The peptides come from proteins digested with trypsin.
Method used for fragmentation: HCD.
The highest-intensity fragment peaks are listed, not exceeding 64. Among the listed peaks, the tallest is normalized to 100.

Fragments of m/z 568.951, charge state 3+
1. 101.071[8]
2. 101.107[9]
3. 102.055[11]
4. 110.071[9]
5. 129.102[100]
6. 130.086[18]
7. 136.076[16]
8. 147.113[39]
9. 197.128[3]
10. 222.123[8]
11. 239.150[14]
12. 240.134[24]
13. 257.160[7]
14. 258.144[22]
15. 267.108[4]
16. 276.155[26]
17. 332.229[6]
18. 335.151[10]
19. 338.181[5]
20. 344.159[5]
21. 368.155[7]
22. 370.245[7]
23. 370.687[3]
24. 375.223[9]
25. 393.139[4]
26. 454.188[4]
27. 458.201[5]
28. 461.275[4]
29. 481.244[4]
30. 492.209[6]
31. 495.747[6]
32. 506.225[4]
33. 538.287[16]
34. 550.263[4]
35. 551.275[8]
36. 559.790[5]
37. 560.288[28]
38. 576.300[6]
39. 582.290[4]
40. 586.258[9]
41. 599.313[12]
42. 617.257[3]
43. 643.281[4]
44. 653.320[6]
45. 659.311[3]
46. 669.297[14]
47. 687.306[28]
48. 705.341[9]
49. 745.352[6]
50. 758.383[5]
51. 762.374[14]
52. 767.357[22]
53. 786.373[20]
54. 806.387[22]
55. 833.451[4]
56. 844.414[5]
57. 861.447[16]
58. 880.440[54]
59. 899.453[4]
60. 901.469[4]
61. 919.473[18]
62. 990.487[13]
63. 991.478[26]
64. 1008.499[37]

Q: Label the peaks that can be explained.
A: y1 +K 147.113, y2 +K(+57.02) 332.229, y3 +E 461.275, y4 +D 576.300, y5 +E 705.341, y6 +T 806.387, y7 +L 919.473, b4 458.201, b5 +Q 586.258, b6 +T 687.306, b6²⁺ 344.159, b7 +V 786.373, b8 +L 899.453, y1-H2O 129.102, y1-NH3 130.086, y7-H2O 901.469, b6-H2O 669.297, b6-H2O²⁺ 335.151, a6 659.311, a7 758.383, Q immonium 101.071, K immonium 101.107, E immonium 102.055

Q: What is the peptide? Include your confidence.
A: DRADQTVLTEDEK(+57.02)K
Est. probability: 90%

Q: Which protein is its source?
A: Secretogranin-1 (CHGB, P05060), residues 641 to 654.

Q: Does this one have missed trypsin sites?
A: 1; cleavage was missed after R2.

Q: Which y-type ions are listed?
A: y1, y2, y3, y4, y5, y6 and y7.

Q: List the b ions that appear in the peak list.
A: b4, b5, b6, b7 and b8.